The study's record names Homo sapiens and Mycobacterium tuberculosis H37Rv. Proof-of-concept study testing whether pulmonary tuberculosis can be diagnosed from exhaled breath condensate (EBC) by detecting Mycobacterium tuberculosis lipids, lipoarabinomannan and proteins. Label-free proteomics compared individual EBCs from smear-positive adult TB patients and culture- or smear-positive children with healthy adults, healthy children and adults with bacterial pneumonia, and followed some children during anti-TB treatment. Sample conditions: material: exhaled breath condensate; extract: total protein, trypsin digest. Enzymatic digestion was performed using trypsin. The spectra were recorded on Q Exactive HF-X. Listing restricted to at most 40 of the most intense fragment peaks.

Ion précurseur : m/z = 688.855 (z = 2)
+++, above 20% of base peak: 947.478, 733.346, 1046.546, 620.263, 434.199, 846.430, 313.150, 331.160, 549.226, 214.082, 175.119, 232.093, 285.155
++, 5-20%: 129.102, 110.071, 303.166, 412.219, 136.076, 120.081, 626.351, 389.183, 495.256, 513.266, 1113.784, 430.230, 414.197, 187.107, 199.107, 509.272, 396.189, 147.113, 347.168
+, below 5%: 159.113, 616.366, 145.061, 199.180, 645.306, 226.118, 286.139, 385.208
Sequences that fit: {"SGSVVTLLADSGDR": "99%"}
Formula: C56H97N17O23 | Bonds covered: 11 of 13 | From protein: L-cysteine desulfhydrase Cds1 (cds1, O69652) | Position in protein: 320-333 | Taxon: Mycobacterium tuberculosis | Neutral mass: 1375.695 Da
Fragment matches: 145.061: b2, 159.113: int(SV-CO), 175.119: y1, 187.107: int(SV), 214.082: b3-H2O, 232.093: b3, 303.166: a4, 313.150: b4-H2O, 331.160: b4, 347.168: y3, 412.219: b5-H2O, 430.230: b5, 434.199: y4, 513.266: b6-H2O, 549.226: y5, 620.263: y6, 626.351: b7-H2O, 733.346: y7, 846.430: y8, 947.478: y9, 1046.546: y10